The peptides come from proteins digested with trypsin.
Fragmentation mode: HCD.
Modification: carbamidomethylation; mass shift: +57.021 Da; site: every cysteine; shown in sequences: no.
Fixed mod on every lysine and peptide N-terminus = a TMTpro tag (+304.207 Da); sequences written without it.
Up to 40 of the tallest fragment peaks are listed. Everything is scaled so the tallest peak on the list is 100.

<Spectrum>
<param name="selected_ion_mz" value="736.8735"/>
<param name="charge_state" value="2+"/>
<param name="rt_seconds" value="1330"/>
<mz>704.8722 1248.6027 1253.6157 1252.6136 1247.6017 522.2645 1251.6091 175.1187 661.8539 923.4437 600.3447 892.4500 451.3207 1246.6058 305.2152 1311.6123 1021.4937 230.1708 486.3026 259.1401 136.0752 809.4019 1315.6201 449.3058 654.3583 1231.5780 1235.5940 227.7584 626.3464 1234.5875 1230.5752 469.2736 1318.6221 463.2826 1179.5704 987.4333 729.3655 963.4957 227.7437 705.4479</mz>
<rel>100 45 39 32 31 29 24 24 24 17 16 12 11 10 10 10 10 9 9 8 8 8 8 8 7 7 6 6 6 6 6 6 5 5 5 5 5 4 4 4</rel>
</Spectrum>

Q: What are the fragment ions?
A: 175.1187: y1, 486.3026: y4, 600.3447: y5, 892.4500: y7, 1021.4937: y8, 987.4333: b5, 259.1401: y2-NH3, 469.2736: y4-NH3, 809.4019: b4-CH4SO, 923.4437: b5-CH4SO, 1179.5704: b7-H2O, 704.8722: precursor-CH4SO^2, 136.0752: imm. Y, 305.2152: intact tag

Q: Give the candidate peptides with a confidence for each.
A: M(+15.99)EYENPITR
Reliability: 99%

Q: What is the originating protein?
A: DNA excision repair protein ERCC-6-like (ERCC6L, Q2NKX8), residues 288 to 296.

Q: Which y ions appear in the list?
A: y1, y4, y5, y7 and y8.

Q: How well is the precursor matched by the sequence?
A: Calculated m/z 736.8724 implies an error of +1.5 ppm.

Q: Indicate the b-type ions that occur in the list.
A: b5.